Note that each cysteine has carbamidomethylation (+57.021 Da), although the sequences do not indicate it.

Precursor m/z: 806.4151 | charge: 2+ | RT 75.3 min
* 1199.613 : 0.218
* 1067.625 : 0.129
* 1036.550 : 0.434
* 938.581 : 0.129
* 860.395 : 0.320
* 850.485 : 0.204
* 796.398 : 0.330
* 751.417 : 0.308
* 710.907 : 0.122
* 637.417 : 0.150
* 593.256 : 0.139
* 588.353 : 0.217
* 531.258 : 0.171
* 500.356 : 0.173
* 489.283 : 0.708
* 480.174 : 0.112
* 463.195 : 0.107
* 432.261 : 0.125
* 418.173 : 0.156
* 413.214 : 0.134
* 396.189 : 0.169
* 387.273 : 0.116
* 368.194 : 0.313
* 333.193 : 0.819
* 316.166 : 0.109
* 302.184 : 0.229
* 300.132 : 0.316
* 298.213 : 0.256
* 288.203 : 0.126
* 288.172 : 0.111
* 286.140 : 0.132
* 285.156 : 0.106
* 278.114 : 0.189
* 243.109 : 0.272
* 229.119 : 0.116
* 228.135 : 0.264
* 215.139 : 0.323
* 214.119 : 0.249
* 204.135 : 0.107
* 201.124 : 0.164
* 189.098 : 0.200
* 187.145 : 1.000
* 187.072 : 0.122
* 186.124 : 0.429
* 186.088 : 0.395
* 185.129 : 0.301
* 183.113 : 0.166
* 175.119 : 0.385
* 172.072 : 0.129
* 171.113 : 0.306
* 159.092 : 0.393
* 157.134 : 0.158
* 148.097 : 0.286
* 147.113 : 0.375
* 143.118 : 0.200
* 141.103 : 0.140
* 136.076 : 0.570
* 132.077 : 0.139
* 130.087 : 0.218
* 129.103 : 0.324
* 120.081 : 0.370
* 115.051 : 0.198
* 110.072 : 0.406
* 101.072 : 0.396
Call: LGGGQYGEVYVGVWK (confident)
Mods: none; Chemical formula: C76H110N18O21; Calculated monoisotopic mass: 1610.8093 Da; Mass error: +3.9 ppm; Cleavages seen: 12 of 14; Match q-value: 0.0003; Species: Homo sapiens; Observed mass: 1610.816 Da
Assigned peaks: Q immonium 101.072, y1-H2O+ 129.103, y1-NH3+ 130.087, Y immonium 136.076, a2+ 143.118, y1+ 147.113, W immonium 159.092, b2+ 171.113, GGG internal 172.072, b3+ 228.135, GGQ internal 243.109, b4+ 285.156, GEV internal 286.140, GGGQ internal 300.132, y2-NH3+ 316.166, y2+ 333.193, b5-NH3+ 396.189, b5+ 413.214, y3+ 432.261, y4+ 489.283, y5+ 588.353, y6+ 751.417, y7+ 850.485, y9+ 1036.550, y10+ 1199.613

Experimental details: Sample source (organism): Homo sapiens. Conditions of this sample: strain: U2OS; material: cells; treatment: MG132 (proteasome inhibitor); dose: 10 µM; time: 4 h; medium: DMEM with 10% fetal bovine serum; extract: diGly (K-ε-GG) antibody enrichment; fraction: pool P2. Protease for the digest: trypsin. Acquisition: HCD on Q Exactive.